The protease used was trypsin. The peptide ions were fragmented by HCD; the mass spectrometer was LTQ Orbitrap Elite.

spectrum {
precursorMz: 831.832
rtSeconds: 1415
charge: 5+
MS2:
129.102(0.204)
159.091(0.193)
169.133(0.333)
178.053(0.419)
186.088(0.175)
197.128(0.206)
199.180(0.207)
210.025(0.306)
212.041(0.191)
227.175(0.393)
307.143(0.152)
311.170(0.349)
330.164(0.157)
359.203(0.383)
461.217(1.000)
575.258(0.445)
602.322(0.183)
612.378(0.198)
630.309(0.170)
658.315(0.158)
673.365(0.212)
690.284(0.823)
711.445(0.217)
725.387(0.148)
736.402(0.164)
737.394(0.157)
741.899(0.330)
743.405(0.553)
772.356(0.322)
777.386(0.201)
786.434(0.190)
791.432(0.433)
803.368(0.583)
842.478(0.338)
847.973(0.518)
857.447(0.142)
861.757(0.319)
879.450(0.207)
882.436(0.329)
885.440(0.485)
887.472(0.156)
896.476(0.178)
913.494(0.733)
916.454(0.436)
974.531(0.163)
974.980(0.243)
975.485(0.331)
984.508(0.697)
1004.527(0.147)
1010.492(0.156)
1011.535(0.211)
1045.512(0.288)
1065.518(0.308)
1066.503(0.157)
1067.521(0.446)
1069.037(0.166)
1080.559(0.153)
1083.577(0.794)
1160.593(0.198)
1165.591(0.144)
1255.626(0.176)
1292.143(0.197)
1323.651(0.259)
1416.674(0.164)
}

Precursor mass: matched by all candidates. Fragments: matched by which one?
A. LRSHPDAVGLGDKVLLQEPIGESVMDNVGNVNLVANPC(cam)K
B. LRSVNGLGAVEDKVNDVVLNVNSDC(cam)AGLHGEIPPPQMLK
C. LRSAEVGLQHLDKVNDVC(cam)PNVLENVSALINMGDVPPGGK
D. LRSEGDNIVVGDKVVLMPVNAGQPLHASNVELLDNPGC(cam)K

D, that is, LRSEGDNIVVGDKVVLMPVNAGQPLHASNVELLDNPGC(cam)K.

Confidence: 0.99
Peak identities: 461.217 = y4+, 690.284 = y6+, 1083.577 = b10+, 913.494 = b17++, 984.508 = b9+, 803.368 = y7+, 847.973 = b16++, 885.440 = b8+, 1067.521 = y20++, 575.258 = y5+, 916.454 = y8+, 791.432 = b15++, 227.175 = int(LL), 311.170 = int(PVN), 169.133 = int(PV-CO), 975.485 = y18++ iso1, 741.899 = b14++, 882.436 = y16++, 772.356 = b7+, 974.980 = y18++, 199.180 = int(LL-CO), 197.128 = int(PV), 129.102 = y1-H2O+, 1255.626 = b12+, 186.088 = int(NA), 736.402 = b21+++, 1416.674 = y13+, 658.315 = b6+, 1010.492 = y19++, 1080.559 = b31+++, 307.143 = y2+, 1004.527 = b29+++, 857.447 = a8+